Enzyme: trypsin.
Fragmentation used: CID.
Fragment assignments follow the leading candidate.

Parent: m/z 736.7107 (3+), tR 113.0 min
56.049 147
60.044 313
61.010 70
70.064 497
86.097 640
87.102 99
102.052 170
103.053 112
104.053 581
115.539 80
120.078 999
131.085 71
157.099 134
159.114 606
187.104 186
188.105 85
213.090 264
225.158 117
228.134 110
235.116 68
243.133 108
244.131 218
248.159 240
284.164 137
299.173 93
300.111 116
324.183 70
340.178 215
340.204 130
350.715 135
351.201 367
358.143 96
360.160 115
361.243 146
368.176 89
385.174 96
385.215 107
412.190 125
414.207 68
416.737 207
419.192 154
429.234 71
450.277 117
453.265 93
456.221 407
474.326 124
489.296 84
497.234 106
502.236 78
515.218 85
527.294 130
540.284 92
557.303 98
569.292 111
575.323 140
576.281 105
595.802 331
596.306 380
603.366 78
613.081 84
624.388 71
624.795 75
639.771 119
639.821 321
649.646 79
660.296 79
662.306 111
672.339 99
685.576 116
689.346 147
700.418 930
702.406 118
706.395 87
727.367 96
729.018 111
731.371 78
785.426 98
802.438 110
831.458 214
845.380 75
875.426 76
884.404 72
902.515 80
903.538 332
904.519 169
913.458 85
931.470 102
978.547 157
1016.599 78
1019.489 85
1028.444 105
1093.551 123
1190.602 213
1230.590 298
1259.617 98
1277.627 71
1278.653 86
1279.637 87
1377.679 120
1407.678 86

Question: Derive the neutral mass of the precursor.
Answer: The expression (m/z − 1.00728) × 3 evaluates to 2207.110 Da.

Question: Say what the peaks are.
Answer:
* 248.16 = y2
* 361.24 = y3
* 474.33 = y4
* 603.37 = y5
* 700.42 = y6
* 350.72 = y6++
* 831.46 = y7
* 978.55 = y8
* 1093.55 = y9
* 1190.60 = y10
* 595.80 = y10++
* 1277.63 = y11
* 187.10 = b2
* 244.13 = b3
* 575.32 = b6
* 689.35 = b7
* 802.44 = b8
* 931.47 = b9
* 1230.59 = b12
* 1377.68 = b13
* 1259.62 = y11-H2O
* 557.30 = b6-H2O
* 672.34 = b7-NH3
* 785.43 = b8-NH3
* 913.46 = b9-H2O
* 60.04 = a1
* 159.11 = a2
* 228.13 = internal NI
* 243.13 = internal IE
* 358.14 = internal MPE
* 453.27 = internal PELI
* 70.06 = immonium P
* 86.10 = immonium L/I
* 104.05 = immonium M
* 120.08 = immonium F
* 87.10 = immonium L/I isotope
* 596.31 = y10++ isotope

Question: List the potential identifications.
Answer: {"SVGLFANIESPDFMPELITK": "confident"}

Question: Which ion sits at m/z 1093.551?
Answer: Peak at m/z 1093.551, assigned y9: the last 9 residues (DFMPELITK), charge 1+.